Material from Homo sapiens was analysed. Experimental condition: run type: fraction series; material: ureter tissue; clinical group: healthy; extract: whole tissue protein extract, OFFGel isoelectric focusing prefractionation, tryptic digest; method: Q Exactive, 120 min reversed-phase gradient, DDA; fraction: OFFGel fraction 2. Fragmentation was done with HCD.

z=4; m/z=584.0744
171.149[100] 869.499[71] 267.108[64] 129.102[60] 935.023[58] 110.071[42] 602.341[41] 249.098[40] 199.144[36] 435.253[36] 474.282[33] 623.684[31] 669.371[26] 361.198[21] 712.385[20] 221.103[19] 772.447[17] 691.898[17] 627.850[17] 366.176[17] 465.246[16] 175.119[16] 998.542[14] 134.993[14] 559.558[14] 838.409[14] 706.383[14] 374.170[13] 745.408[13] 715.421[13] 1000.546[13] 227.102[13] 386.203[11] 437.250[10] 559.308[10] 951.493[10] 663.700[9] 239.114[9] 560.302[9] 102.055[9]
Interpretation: VVEHPEFLKAGKEPGLQIWR (0.99)
Mods: none | Calculated mass: 2332.2692 Da | Explained intensity: 86% | Protein match: Gelsolin (GSN, P06396) | Protein positions: 53-72 | Precursor neutral mass: 2332.268 Da | Order not fixed by the main ion series: P5-F7, A10-K12
Explained peaks: 102.055 [immonium E], 110.071 [immonium H], 171.149 [a2], 175.119 [y1], 199.144 [b2], 227.102 [internal PE], 239.114 [internal EH-CO], 249.098 [internal EH-H2O], 267.108 [internal EH], 361.198 [y2], 366.176 [internal VEH], 374.170 [internal PEF], 386.203 [internal AGKE], 435.253 [y7(2+)], 437.250 [a4], 465.246 [b4], 474.282 [y3], 559.308 [y19(4+)], 559.558 [y19(4+) iso1], 602.341 [y4], 623.684 [y16(3+)], 627.850 [y11(2+)], 669.371 [y17(3+)], 691.898 [y12(2+)], 712.385 [y18(3+)], 715.421 [y5], 745.408 [y19(3+)], 772.447 [y6], 838.409 [b7], 869.499 [y7], 935.023 [y16(2+)], 951.493 [b8], 998.542 [y8]